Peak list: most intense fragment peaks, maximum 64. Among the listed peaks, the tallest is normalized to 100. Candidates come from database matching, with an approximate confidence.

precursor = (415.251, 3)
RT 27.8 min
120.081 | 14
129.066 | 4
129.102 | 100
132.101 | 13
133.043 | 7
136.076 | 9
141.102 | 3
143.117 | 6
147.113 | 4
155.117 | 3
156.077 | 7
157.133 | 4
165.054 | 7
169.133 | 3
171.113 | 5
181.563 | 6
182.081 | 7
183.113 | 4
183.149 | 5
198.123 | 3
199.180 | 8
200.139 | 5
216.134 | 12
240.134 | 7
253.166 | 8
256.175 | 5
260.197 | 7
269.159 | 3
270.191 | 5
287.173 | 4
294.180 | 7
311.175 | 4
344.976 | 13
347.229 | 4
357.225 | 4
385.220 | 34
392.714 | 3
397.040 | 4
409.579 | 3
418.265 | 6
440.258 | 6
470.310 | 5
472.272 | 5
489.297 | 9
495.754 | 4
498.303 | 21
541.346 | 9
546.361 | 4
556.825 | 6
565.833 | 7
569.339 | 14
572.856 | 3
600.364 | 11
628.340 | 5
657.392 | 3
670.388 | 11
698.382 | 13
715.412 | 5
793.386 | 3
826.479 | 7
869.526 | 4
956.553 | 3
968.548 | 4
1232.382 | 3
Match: RVELAEKASKL (99%)
Modifications: none | Molecular formula: C54H98N16O17 | Share of listed intensity explained: 37% | Bonds covered: 9 of 10 | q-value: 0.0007 | Species: Homo sapiens | Observed mass: 1242.731 Da
Peak identities: 385.22 -> b3; 498.30 -> b4; 120.08 -> b2-NH3^2; 569.34 -> b5; 132.10 -> y1; 698.38 -> b6; 670.39 -> a6; 541.35 -> a5; 826.48 -> b7; 260.20 -> y2; 440.26 -> b8-H2O^2; 418.27 -> y4; 556.83 -> b10^2; 256.18 -> b2; 470.31 -> a4; 357.23 -> a3; 546.36 -> y5; 287.17 -> int KAS; 347.23 -> y3; 657.39 -> y6-H2O; 409.58 -> precursor-NH3^3; 269.16 -> int KAS-H2O

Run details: Organism of origin: Homo sapiens. Digested with chymotrypsin. Instrument used: Orbitrap Eclipse. Fragmentation used: HCD.